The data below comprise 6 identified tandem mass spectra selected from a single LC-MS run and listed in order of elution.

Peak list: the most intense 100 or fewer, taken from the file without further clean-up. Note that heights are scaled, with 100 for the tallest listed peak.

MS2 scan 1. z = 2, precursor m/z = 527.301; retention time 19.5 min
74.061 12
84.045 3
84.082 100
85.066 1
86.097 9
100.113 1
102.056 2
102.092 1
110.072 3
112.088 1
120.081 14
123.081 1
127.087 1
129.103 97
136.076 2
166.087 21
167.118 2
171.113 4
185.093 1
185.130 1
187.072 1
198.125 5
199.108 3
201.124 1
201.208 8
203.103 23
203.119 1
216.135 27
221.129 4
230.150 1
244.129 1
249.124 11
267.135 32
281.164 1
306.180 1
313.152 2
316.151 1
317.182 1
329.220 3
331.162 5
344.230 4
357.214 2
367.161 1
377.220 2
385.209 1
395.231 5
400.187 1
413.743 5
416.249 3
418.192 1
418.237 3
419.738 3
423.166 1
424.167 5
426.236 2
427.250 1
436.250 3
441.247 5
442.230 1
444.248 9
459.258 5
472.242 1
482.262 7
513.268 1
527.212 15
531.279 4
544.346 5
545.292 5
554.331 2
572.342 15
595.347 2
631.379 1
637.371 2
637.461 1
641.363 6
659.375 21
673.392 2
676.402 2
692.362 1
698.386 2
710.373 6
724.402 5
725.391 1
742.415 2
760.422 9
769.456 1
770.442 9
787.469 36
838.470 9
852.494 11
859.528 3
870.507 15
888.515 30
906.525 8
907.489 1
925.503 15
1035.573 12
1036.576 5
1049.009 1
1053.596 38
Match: KSKDISKTF [99%]
Assigned peaks: 166.09 is y1 | 267.14 is y2 | 395.23 is y3 | 482.26 is y4 | 595.35 is y5 | 710.37 is y6 | 838.47 is y7 | 419.74 is y7++ | 925.50 is y8 | 216.14 is b2 | 344.23 is b3 | 459.26 is b4 | 572.34 is b5 | 659.38 is b6 | 787.47 is b7 | 888.52 is b8 | 249.12 is y2-H2O | 377.22 is y3-H2O | 692.36 is y6-H2O | 907.49 is y8-H2O | 198.13 is b2-H2O | 199.11 is b2-NH3 | 441.25 is b4-H2O | 442.23 is b4-NH3 | 221.13 is b4-H2O++ | 554.33 is b5-H2O | 641.36 is b6-H2O | 769.46 is b7-H2O | 770.44 is b7-NH3 | 870.51 is b8-H2O | 436.25 is b8-NH3++ | 544.35 is a5 | 631.38 is a6 | 1053.60 is precursor | 201.12 is IS internal | 230.15 is KT internal | 244.13 is KD internal | 313.15 is SKD-H2O internal | 316.15 is DIS internal | 317.18 is SKT internal | 329.22 is ISK internal | 331.16 is SKD internal | 357.21 is KDI internal | 444.25 is SKDI internal | 74.06 is imm T | 84.08 is imm K-NH3 | 86.10 is imm L/I | 120.08 is imm F

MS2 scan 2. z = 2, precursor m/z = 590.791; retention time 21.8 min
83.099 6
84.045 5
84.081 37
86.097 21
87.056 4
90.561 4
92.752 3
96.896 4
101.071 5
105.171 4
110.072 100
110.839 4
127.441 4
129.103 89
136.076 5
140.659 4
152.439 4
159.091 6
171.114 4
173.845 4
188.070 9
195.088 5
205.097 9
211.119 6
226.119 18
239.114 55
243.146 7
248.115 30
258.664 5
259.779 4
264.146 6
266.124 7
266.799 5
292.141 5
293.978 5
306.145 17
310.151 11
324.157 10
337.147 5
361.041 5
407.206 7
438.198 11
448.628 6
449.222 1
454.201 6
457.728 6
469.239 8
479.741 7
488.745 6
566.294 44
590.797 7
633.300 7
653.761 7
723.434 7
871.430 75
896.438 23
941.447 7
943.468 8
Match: HTAPPENKTW [99%]
Assigned peaks: 205.10 is y1 | 306.15 is y2 | 871.43 is y7 | 239.11 is b2 | 310.15 is b3 | 407.21 is b4 | 633.30 is b6 | 488.75 is b9++ | 292.14 is b3-H2O | 479.74 is b9-H2O++ | 211.12 is a2 | 243.15 is NK internal | 324.16 is PPE internal | 438.20 is PPEN internal | 469.24 is PENK internal | 566.29 is PPENK internal | 84.05 is imm E-H2O | 84.08 is imm K-NH3 | 87.06 is imm N | 110.07 is imm H | 159.09 is imm W

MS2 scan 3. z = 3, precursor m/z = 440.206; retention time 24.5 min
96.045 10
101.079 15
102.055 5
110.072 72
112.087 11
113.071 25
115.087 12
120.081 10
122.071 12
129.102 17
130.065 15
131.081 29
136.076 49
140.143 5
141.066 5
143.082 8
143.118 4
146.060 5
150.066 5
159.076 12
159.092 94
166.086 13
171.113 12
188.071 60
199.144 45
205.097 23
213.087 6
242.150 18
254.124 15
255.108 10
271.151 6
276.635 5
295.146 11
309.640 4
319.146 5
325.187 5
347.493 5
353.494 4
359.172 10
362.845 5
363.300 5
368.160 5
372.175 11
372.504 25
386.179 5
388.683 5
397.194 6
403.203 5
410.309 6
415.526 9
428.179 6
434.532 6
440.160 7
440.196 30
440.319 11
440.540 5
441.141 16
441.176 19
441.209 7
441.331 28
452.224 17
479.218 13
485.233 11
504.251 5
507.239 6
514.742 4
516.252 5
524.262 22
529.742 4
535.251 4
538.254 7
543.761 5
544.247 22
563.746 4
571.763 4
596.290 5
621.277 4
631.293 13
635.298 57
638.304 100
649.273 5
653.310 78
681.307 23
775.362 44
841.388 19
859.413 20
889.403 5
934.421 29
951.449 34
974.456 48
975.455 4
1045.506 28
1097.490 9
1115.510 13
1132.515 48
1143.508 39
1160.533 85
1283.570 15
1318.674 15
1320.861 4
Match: GTDRNHNRYW [99%]
Assigned peaks: 205.10 is y1 | 368.16 is y2 | 524.26 is y3 | 638.30 is y4 | 775.36 is y5 | 889.40 is y6 | 1045.51 is y7 | 1160.53 is y8 | 631.29 is y9++ | 159.08 is b2 | 544.25 is b5 | 681.31 is b6 | 951.45 is b8 | 507.24 is y3-NH3 | 621.28 is y4-NH3 | 514.74 is y7-NH3++ | 1143.51 is y8-NH3 | 571.76 is y8-H2O++ | 141.07 is b2-H2O | 934.42 is b8-NH3 | 1097.49 is b9-NH3 | 131.08 is a2 | 516.25 is a5 | 653.31 is a6 | 434.53 is precursor-NH3+++ | 271.15 is RN internal | 386.18 is DRN internal | 110.07 is imm H | 112.09 is imm R-NH3 | 136.08 is imm Y | 159.09 is imm W

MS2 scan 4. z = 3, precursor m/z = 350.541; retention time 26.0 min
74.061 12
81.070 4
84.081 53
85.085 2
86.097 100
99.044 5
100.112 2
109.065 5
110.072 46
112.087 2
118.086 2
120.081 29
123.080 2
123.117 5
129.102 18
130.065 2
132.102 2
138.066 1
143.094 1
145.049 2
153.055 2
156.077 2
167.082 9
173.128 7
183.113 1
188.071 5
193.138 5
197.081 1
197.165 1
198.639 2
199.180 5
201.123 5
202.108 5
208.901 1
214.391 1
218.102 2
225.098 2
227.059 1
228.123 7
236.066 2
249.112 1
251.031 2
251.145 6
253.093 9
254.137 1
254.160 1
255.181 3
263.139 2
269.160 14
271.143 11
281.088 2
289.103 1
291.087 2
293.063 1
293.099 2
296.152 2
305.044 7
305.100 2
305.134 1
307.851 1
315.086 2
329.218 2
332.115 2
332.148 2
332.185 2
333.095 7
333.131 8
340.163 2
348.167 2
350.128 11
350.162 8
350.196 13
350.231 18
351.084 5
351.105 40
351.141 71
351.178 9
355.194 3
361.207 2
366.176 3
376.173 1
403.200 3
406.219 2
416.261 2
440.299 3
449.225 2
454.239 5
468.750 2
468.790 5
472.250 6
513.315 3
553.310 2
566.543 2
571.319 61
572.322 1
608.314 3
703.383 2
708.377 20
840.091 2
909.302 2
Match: KSLITTHHL [99%]
Assigned peaks: 132.10 is y1 | 269.16 is y2 | 406.22 is y3 | 254.14 is y4++ | 608.31 is y5 | 361.21 is y6++ | 329.22 is b3 | 703.38 is y6-H2O | 340.16 is TTH internal | 376.17 is THH internal | 74.06 is imm T | 84.08 is imm K-NH3 | 86.10 is imm L/I | 110.07 is imm H | 85.09 is imm K-NH3 iso1

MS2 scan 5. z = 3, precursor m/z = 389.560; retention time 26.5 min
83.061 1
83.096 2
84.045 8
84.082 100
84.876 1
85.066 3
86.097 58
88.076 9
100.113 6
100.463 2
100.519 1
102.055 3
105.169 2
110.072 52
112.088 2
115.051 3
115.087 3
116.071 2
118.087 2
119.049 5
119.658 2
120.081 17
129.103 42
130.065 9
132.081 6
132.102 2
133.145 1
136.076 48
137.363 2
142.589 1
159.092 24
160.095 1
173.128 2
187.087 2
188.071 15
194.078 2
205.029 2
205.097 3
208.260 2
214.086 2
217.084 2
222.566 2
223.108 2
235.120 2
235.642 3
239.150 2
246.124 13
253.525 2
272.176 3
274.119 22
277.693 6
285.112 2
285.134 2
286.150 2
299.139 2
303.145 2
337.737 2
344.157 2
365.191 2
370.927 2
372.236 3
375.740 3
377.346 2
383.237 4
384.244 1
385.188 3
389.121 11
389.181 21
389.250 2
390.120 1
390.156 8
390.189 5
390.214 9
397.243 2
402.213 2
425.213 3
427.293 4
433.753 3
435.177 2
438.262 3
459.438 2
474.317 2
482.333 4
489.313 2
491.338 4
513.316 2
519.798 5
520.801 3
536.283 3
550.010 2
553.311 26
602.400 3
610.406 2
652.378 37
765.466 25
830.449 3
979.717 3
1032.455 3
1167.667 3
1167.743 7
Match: KSWIVKRSY [99%]
Assigned peaks: 425.21 is y3 | 553.31 is y4 | 652.38 is y5 | 765.47 is y6 | 383.24 is y6++ | 519.80 is y8++ | 402.21 is b3 | 536.28 is y4-NH3 | 385.19 is b3-NH3 | 372.24 is KRS internal | 84.08 is imm K-NH3 | 86.10 is imm L/I | 112.09 is imm R-NH3 | 136.08 is imm Y | 159.09 is imm W | 160.10 is imm W iso1

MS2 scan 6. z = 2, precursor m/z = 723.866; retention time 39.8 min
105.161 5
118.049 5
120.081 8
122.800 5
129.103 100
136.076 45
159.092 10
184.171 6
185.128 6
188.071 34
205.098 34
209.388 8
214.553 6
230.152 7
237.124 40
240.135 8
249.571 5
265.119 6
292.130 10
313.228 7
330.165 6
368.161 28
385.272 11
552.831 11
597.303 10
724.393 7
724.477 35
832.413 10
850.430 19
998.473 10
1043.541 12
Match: KTSELYQKTYW [90%]
Assigned peaks: 205.10 is y1 | 368.16 is y2 | 597.30 is y4 | 230.15 is b2 | 850.43 is b7 | 832.41 is b7-H2O | 330.17 is SEL internal | 136.08 is imm Y | 159.09 is imm W

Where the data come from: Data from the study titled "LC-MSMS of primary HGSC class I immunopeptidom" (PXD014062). Origin (species): Homo sapiens. No protease digestion was performed before the peptides were measured. MS used: Q Exactive HF.